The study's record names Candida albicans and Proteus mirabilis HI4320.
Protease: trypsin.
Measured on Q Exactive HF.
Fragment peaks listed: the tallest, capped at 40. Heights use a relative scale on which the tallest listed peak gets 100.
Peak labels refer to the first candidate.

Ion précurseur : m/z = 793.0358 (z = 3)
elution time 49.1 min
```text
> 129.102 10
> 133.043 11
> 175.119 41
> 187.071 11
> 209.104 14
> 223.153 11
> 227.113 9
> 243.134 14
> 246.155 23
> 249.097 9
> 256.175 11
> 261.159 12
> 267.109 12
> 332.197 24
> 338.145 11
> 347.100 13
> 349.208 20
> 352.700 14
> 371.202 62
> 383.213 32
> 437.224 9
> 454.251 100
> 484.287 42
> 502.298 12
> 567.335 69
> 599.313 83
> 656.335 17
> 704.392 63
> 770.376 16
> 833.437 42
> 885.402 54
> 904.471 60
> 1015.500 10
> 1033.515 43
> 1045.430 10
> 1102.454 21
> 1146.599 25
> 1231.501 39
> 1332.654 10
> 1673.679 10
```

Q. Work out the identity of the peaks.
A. 133.04 imm C(cam), 175.12 y1, 187.07 int GE, 209.10 int AH, 243.13 int EL, 246.16 y2, 249.10 int EH-H2O, 256.18 b2, 267.11 int EH, 338.15 int AEH, 347.10 int C[+57.0215]GE, 352.70 y6²⁺, 371.20 b3, 383.21 y3, 437.22 y4-NH3, 454.25 y4, 484.29 b4, 567.34 y5, 599.31 b5, 656.34 b6, 704.39 y6, 770.38 b7, 833.44 y7, 885.40 b8, 904.47 y8, 1015.50 y9-H2O, 1033.52 y9, 1045.43 b9, 1102.45 b10, 1146.60 y10, 1231.50 b11, 1332.65 y12

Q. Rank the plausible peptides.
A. RVDLN[+0.9840]GNDC[+57.0215]GELEAEHIAHAR
Confidence: 99%

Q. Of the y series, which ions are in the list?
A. y1, y2, y3, y4, y5, y6, y7, y8, y9, y10 and y12.

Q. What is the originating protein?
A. RNA chaperone ProQ (proQ, B4ETI7, Proteus mirabilis), residues 80 to 100.

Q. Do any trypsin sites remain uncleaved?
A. 1; cleavage was missed after R1.